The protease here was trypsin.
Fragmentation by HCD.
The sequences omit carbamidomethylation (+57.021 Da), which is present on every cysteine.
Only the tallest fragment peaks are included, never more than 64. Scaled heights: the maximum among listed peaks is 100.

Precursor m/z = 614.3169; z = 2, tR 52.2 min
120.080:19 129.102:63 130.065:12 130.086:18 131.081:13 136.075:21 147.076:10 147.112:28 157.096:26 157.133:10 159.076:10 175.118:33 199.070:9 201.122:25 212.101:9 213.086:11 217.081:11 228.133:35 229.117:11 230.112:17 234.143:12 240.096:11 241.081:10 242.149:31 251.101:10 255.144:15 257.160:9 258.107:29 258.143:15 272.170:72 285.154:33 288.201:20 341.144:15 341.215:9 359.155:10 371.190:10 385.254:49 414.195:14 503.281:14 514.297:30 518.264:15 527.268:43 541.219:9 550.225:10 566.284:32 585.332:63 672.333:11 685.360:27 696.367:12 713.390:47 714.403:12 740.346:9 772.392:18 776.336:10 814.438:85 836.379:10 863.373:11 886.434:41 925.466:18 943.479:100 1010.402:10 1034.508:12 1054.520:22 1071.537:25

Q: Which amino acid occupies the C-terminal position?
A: Arginine, symbol R.

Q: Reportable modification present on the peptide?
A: Yes. Modification entry: carbamylation on the N-terminus.

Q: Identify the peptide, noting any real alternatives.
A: [Carbamyl]-IQETQAELPR, probability 99%

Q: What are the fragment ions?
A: 175.118 y1, 272.170 y2, 385.254 y3, 514.297 y4, 585.332 y5, 713.390 y6, 814.438 y7, 943.479 y8, 1071.537 y9, 157.096 b1, 285.154 b2, 414.195 b3, 255.144 y2-NH3, 696.367 y6-NH3, 925.466 y8-H2O, 1054.520 y9-NH3, 527.268 y9-H2O^2, 129.102 a1, 257.160 a2, 212.101 int. TQ-H2O, 230.112 int. TQ, 240.096 int. QE-H2O, 258.107 int. QE, 341.144 int. QET-H2O, 359.155 int. QET

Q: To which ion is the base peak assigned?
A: The peak at m/z 943.479 is y8: the last 8 residues (ETQAELPR), charge 1+.

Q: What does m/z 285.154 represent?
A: At m/z 285.154 the ion is b2, which denotes the first 2 residues (IQ), charge 1+.

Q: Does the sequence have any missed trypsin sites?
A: No site was missed.

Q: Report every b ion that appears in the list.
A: b1, b2 and b3.